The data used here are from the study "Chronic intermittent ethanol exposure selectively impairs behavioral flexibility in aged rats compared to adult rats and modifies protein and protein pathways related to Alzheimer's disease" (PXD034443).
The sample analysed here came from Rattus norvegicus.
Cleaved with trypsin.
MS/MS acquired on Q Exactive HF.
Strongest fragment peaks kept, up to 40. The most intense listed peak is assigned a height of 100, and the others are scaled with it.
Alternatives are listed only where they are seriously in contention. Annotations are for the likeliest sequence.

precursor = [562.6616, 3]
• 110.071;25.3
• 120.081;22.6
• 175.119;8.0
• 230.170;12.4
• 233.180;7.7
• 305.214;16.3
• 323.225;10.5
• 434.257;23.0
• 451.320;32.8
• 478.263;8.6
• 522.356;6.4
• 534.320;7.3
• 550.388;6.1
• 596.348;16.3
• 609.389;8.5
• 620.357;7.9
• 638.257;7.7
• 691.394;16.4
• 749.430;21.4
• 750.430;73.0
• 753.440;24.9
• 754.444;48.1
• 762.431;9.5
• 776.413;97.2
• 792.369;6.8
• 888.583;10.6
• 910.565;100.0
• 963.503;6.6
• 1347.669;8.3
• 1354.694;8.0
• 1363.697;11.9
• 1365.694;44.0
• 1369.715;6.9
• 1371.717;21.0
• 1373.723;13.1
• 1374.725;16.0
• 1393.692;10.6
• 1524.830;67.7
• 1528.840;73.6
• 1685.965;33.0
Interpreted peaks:
- tag ion, 305.214
- b1, 434.257
- y1, 451.320
- a2, 534.320
- y2, 550.388
- y5, 888.583
- precursor, 1685.965
ID: [TMTpro]-EQVDPLQVK[TMTpro] with a sodium ion in place of a proton (+21.982 Da) (unlocalised), probability 40%
Neutral mass: 1684.963 Da